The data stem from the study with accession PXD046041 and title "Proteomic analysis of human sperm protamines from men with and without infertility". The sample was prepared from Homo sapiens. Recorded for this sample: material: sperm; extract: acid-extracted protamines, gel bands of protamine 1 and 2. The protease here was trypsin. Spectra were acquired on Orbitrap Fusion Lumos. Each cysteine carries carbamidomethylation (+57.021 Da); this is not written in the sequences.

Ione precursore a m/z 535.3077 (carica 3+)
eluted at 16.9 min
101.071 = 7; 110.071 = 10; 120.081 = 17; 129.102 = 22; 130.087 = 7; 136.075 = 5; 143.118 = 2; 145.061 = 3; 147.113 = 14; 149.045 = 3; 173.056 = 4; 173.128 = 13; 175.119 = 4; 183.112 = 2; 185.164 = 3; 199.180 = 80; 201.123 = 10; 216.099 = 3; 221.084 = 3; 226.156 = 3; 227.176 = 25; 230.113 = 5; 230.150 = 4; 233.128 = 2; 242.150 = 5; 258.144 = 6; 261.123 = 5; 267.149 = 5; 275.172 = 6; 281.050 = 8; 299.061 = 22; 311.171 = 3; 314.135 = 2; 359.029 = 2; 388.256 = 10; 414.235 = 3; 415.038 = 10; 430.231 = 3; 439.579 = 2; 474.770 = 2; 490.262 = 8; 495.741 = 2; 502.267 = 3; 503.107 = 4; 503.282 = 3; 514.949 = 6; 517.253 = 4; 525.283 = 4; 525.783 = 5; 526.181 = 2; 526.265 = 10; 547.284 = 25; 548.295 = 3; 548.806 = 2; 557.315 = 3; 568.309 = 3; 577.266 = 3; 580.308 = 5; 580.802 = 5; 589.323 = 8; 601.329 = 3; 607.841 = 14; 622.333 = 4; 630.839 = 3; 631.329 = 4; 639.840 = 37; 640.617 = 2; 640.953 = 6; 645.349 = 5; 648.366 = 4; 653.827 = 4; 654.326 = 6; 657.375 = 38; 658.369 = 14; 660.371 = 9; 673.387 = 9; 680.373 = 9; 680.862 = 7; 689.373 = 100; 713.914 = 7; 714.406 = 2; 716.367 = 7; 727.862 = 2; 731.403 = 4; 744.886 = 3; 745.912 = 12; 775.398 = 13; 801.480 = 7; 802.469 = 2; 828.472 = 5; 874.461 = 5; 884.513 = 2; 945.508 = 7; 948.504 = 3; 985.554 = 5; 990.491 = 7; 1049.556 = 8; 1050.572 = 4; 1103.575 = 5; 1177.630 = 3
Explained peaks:
immonium Q	101.071
y1-H2O	129.102
y1-NH3	130.087
y1	147.113
internal VT-CO	173.128
internal VT-H2O	183.112
a2	199.180
internal VT	201.123
b2	227.176
internal TQ	230.113
internal IQ	242.150
y2-NH3	258.144
y2	275.172
y3	388.256
internal KGLD	414.235
internal VTQT	430.231
y4	503.282
y9++	525.283
y9++ iso1	525.783
y10-CH4SO++	557.315
y10-H2O++	580.308
y10-NH3++	580.802
y10++	589.323
y11-CH4SO++	607.841
y11-H2O++	630.839
y11-NH3++	631.329
y11++	639.840
y12-CH4SO++	657.375
y6	673.387
y12-H2O++	680.373
y12-NH3++	680.862
y12++	689.373
y13-CH4SO++	713.914
y13++	745.912
y7	801.480
y8-CH4SO	884.513
y9	1049.556
y10	1177.630
Peptide matches: {"LIVTQTM[Oxidation]KGLDIQK": "confident, 99%"}
Modifications: oxidation on M7 | Elemental formula: C70H126N18O22S | Precursor error: -0.1 ppm | Bond coverage: 11 of 13 | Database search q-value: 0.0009 | Precursor neutral mass: 1602.901 Da | Order not shown by the fragments: T6-M7, G9-L10